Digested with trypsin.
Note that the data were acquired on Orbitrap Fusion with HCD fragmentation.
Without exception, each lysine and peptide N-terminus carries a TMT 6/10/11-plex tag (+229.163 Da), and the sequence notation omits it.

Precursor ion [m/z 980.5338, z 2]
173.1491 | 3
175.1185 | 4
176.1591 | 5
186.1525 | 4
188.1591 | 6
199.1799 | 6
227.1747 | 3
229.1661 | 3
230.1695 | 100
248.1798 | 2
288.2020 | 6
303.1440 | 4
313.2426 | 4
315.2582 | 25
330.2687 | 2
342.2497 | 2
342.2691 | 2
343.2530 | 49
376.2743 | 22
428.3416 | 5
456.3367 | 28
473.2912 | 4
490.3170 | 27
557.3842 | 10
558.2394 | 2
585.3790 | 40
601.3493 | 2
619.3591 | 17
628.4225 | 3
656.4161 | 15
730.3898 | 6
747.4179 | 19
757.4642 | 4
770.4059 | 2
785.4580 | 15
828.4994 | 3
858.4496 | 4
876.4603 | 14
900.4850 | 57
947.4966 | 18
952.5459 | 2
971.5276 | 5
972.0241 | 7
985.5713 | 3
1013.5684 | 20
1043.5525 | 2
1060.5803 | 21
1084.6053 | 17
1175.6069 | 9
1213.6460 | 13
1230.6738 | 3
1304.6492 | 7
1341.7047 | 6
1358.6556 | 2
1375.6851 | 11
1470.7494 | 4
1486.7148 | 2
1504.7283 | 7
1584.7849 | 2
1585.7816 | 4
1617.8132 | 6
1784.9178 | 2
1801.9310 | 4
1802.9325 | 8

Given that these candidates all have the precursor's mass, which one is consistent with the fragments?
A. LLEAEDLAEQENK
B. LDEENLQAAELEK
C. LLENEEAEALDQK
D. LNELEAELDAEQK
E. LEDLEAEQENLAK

A, i.e. LLEAEDLAEQENK. Per candidate, the matched b and y ions number 24 for A, 5 for B, 10 for C, 4 for D and 6 for E.

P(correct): 0.99
Assigned peaks: {"230.1695": "tag ion", "315.2582": "a1", "343.2530": "b1", "376.2743": "y1", "428.3416": "a2", "456.3367": "b2", "473.2912": "y2-NH3", "490.3170": "y2", "557.3842": "a3", "585.3790": "b3", "601.3493": "y3-H2O", "619.3591": "y3", "628.4225": "a4", "656.4161": "b4", "730.3898": "y4-NH3", "747.4179": "y4", "757.4642": "a5", "785.4580": "b5", "858.4496": "y5-H2O", "876.4603": "y5", "900.4850": "b6", "947.4966": "y6", "971.5276": "prec-H2O²⁺", "972.0241": "prec-NH3²⁺", "985.5713": "a7", "1013.5684": "b7", "1043.5525": "y7-NH3", "1060.5803": "y7", "1084.6053": "b8", "1175.6069": "y8", "1213.6460": "b9", "1304.6492": "y9", "1341.7047": "b10", "1358.6556": "y10-NH3", "1375.6851": "y10", "1470.7494": "b11", "1486.7148": "y11-H2O", "1504.7283": "y11", "1584.7849": "b12", "1585.7816": "b12 M+1", "1617.8132": "y12"}